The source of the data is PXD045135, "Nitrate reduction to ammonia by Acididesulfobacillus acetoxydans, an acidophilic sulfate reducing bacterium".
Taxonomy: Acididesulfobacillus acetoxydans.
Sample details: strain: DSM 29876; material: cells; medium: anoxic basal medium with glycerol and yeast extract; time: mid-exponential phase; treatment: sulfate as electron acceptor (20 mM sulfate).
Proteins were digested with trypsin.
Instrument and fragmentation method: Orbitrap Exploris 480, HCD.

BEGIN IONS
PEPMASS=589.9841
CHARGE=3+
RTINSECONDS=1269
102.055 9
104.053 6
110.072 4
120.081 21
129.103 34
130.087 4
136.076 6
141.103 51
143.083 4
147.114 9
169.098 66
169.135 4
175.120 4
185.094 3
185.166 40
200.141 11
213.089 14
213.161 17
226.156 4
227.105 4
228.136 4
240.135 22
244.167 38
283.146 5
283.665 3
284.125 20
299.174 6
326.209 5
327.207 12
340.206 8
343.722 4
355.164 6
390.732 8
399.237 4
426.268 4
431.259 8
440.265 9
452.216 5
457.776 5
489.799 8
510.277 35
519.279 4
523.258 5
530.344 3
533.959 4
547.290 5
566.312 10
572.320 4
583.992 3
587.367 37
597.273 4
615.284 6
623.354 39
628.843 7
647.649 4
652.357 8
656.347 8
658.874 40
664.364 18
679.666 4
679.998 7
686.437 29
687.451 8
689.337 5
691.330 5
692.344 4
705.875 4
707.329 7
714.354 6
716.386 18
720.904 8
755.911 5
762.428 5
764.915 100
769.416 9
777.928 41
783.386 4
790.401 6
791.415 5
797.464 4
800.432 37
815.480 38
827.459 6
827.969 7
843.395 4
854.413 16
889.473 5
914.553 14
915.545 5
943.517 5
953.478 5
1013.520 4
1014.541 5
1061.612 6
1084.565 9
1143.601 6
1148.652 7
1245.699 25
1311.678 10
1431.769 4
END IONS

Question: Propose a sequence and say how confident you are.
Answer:
1. APAPDAPSFVEVGQRVK | probable, 90%

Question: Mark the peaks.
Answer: 764.915 [y14^2] | 169.098 [b2] | 141.103 [a2] | 658.874 [y12^2] | 623.354 [y11^2] | 815.480 [y7] | 587.367 [y5] | 800.432 [y15^2] | 510.277 [y14^3] | 129.103 [y1-H2O] | 686.437 [y6] | 1245.699 [y11] | 240.135 [b3] | 120.081 [immonium F] | 284.125 [int. APD] | 716.386 [y13^2] | 854.413 [b9] | 914.553 [y8] | 213.089 [int. PD] | 566.312 [y10-NH3^2] | 102.055 [immonium E] | 147.114 [y1] | 1148.652 [y10] | 1061.612 [y9] | 355.164 [int. APDA] | 615.284 [int. PDAPSF] | 452.216 [b5] | 689.337 [b8-H2O] | 755.911 [y14-H2O^2] | 953.478 [b10] | 523.258 [b6] | 457.776 [y8^2] | 343.722 [y6^2] | 399.237 [y7-H2O^2] | 797.464 [y7-H2O] | 533.959 [y15^3] | 130.087 [y1-NH3] | 1431.769 [y13] | 185.094 [int. PS] | 583.992 [parent-H2O^3] | 530.344 [y4]
Another precursor seems to contribute: LVNIAIEAYKHRDPK (3+), giving 213.161 [b2] | 244.167 [y2] | 327.207 [b3] | 652.357 [y5] | 943.517 [y7] | 1143.601 [y9]